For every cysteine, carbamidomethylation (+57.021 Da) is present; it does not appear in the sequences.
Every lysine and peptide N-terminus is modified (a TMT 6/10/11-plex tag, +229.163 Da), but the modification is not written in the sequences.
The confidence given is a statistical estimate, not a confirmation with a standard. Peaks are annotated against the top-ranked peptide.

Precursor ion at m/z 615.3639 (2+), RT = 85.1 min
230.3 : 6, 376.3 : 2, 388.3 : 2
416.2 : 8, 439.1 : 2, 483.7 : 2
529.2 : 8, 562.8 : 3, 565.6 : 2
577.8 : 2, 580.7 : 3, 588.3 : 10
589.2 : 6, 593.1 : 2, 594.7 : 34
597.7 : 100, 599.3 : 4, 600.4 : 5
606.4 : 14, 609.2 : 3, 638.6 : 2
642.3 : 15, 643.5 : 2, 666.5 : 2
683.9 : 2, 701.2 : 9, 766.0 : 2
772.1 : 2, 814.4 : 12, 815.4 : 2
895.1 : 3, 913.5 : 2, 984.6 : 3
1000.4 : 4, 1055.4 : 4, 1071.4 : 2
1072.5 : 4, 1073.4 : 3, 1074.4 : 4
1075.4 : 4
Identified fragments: 588.3: y6, 701.2: y7, 814.4: y8, 416.2: b1, 529.2: b2, 642.3: b3, 913.5: b6, 984.6: b7, 1055.4: b8, 388.3: a1, 606.4: precursor-H2O 2+, 643.5: b3 iso1, 815.4: y8 iso1
Shortlist: {"WILPSSAAR": "firm, 99%"}
Molecular formula: C54[13C]4H93N14[15N]O14
Precursor error: +0.1 ppm
Share of listed intensity explained: 31%
Backbone bonds with an ion: 6 of 8
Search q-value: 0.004
Neutral mass: 1228.713 Da
Stretches of unproven order: P4-S6

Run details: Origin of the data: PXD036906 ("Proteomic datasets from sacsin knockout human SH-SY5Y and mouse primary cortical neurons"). The material is from Mus musculus. The protein sample was treated with trypsin for digestion. Fragmentation technique: CID. Fragment masses are of low resolution, good to about 0.5 m/z.